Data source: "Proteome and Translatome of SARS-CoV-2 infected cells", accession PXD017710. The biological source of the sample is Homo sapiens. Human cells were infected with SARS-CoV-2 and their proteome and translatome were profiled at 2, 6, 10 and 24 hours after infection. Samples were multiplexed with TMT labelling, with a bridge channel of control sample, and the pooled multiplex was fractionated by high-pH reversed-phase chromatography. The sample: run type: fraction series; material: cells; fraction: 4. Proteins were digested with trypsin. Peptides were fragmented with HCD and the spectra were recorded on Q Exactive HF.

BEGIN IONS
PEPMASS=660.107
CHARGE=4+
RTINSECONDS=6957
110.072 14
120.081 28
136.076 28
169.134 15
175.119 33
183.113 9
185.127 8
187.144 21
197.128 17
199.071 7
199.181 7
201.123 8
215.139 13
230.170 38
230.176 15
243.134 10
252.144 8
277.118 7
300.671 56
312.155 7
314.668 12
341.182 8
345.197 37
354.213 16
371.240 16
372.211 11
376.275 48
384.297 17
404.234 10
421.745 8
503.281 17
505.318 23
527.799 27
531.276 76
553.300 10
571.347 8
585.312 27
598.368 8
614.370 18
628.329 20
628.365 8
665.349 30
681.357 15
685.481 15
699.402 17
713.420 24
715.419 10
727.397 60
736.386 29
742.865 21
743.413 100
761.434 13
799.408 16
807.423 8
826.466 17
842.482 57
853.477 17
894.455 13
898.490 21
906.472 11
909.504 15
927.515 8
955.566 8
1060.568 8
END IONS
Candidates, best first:
#1 [+229.1629]-DWPVVTLIAEDDRHYNIPVR [99%]
Mods: a TMT 6/10/11-plex tag on the N-terminus | Chemical formula: C117[13C]4H186N31[15N]O34 | Calculated mass: 2636.3914 Da | Bonds covered: 15 of 19 | Protein: Ubiquitin thioesterase otulin (OTULIN, Q96BN8) | Organism: Homo sapiens | Measured neutral mass: 2636.399 Da
Identified fragments:
imm. H	110.072
imm. Y	136.076
y1	175.119
whole tag	230.170
b1	345.197
y3-NH3	354.213
y3	371.240
a2	503.281
y8(2+)	527.799
b2	531.276
y9(2+)	585.312
y5	598.368
b3	628.329
a4	699.402
b4	727.397
y12(2+)	742.865
y6	761.434
y13(2+)	799.408
b5	826.466
y7	898.490
y15(2+)	906.472
b6-H2O	909.504
b6	927.515